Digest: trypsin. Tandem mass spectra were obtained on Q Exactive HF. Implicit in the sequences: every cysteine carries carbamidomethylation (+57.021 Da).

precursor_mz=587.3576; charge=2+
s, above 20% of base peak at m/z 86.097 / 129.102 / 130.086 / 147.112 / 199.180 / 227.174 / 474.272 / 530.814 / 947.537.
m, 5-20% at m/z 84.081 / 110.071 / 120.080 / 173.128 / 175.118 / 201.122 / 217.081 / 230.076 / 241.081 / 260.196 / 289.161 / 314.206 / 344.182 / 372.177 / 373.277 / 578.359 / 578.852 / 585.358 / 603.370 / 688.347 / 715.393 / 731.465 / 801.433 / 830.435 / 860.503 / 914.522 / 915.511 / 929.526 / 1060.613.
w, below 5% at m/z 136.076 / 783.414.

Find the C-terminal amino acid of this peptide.
Lysine, written K.

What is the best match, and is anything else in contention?
LLSEKTELLK (very high)

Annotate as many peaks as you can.
L/I immonium 86.097; a2 199.180; y8 947.537; y1 147.112; y8++ 474.272; y1-H2O 129.102; b2 227.174; y9++ 530.814; y1-NH3 130.086; b7 801.433; internal LS-CO 173.128; K-NH3 immonium 84.081; y5 603.370; y6 731.465; b8 914.522; y7 860.503; y2 260.196; internal LS 201.122; y3 373.277; internal TEL 344.182; y5-H2O 585.358; y9 1060.613; y8-H2O 929.526; b3 314.206; internal SE 217.081; b7-H2O 783.414